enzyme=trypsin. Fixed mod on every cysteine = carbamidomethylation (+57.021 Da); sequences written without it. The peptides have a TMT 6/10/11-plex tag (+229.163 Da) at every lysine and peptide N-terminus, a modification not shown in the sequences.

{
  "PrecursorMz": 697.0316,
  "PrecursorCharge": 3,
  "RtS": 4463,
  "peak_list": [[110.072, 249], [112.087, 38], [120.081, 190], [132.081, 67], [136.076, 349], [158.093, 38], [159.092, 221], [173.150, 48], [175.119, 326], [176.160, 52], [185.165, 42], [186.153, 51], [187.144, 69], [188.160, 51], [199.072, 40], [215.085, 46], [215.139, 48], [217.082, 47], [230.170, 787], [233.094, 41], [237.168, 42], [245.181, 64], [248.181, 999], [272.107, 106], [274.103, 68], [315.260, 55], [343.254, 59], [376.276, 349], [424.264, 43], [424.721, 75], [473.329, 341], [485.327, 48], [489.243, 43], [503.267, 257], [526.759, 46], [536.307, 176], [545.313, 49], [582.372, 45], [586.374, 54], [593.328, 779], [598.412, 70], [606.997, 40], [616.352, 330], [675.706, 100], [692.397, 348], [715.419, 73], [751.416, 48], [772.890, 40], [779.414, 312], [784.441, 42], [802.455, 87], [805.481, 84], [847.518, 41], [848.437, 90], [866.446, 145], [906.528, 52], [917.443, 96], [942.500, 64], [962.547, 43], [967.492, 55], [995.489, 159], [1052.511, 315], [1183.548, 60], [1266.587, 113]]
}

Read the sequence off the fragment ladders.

The neutral mass calculated from the precursor m/z 697.0316 and charge 3+ is 2088.073 Da.

y ladder (C-terminus first), start = water + proton (19.018):
y1 376.276: +357.258 = K(+229.16)
y2 536.307: +160.031 = C(+57.02)
y3 593.328: +57.021 = G
y4 692.397: +99.069 = V
y5 805.481: +113.084 = L/I
y6 906.528: +101.047 = T
Delta (MH+ - last y): 1182.55 = a gap, not read here

b series, read from the N-terminus, beginning at a proton (1.007):
b? 503.267: +502.260 = possibly C(+57.02) + L/I, or S + W, after taking off the terminal +229.16
b? 616.352: +113.085 = L/I
b? 779.414: +163.062 = Y
b? 866.446: +87.032 = S
b? 995.489: +129.043 = E
b? 1052.511: +57.022 = G
b? 1183.548: +131.037 = M

These steps get as far as <502.260>LYSEGMTLVGCK, leaving the gaps open. I and L are not distinguished.

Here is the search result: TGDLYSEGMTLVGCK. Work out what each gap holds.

502.260 = (tmt)-TGD (calculated 502.259)
The peptide's calculated mass is 2088.064 Da.

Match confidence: confident
Fragment annotation: imm Y 136.08, int TL-CO 187.14, int SE-H2O 199.07, int MT-H2O 215.09, int TL 215.14, int SE 217.08, tag ion 230.17, int MT 233.09, int SEG 274.10, y1 376.28, b3 503.27, y2 536.31, y3 593.33, b4 616.35, y4 692.40, a5 751.42, b5 779.41, y5 805.48, b6-H2O 848.44, b6 866.45, y6 906.53, a7 967.49, b7 995.49, b8 1052.51, b9 1183.55, b10-H2O 1266.59